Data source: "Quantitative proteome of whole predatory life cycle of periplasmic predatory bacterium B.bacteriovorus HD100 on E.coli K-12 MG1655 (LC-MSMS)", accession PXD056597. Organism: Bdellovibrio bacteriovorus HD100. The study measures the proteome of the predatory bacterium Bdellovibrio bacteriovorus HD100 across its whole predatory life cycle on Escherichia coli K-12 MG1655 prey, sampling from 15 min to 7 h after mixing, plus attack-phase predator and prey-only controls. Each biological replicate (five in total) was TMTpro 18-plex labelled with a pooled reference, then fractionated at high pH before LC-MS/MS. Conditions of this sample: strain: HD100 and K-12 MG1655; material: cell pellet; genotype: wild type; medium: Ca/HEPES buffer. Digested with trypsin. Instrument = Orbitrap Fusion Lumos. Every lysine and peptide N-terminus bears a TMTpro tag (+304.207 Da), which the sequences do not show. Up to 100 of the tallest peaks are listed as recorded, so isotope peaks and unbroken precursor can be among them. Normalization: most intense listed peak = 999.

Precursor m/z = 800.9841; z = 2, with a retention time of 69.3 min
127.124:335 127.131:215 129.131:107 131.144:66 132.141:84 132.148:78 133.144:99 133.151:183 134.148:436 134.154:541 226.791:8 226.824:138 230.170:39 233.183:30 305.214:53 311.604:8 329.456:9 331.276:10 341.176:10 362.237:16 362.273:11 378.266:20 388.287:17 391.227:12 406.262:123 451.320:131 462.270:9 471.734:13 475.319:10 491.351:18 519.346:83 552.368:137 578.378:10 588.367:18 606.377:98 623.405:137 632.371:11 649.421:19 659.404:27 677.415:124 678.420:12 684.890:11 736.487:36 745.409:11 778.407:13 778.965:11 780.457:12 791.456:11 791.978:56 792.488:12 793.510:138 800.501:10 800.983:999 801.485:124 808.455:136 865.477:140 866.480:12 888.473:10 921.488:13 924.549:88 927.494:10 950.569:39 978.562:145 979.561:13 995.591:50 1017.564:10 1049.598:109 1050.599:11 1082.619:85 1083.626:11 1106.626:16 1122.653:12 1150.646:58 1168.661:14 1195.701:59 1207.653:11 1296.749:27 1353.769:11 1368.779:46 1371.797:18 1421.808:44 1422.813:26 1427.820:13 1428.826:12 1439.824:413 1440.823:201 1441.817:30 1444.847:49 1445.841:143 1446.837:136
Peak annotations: y1 +K 451.320; y2 +T 552.368; y3 +A 623.405; y4 +L 736.487; y5 +G 793.510; y6 +M 924.549; y7 +A 995.591; y8 +S 1082.619; y9 +L 1195.701; b1 +T 406.262; b2 +L 519.346; b3 +S 606.377; b4 +A 677.415; b5 +M 808.455; b6 +G 865.477; b7 +L 978.562; b8 +A 1049.598; b9 +T 1150.646; b3-H2O 588.367; b4-H2O 659.404; a1 378.266; a2 491.351; a3 578.378; a4 649.421; a5 780.457; a7 950.569; a9 1122.653; precursor-H2O(2+) 791.978; precursor(2+) 800.983; whole tag 305.214; reporter ion 127.124; reporter ion 127.131; reporter ion 129.131; reporter ion 131.144; reporter ion 132.141; reporter ion 132.148; reporter ion 133.144; reporter ion 133.151; reporter ion 134.148; reporter ion 134.154; b4+i 678.420; precursor(2+)+i 801.485; b6+i 866.480; b7+i 979.561; b8+i 1050.599; y8+i 1083.626
Likeliest peptide: TLSAMGLATK
Confidence: very high
Elemental formula: C58[13C]14H127N13[15N]4O20S; Mass error: +1.3 ppm; Bond coverage: 9 of 9; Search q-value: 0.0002; Taxon: Bdellovibrio bacteriovorus; Neutral mass: 1599.954 Da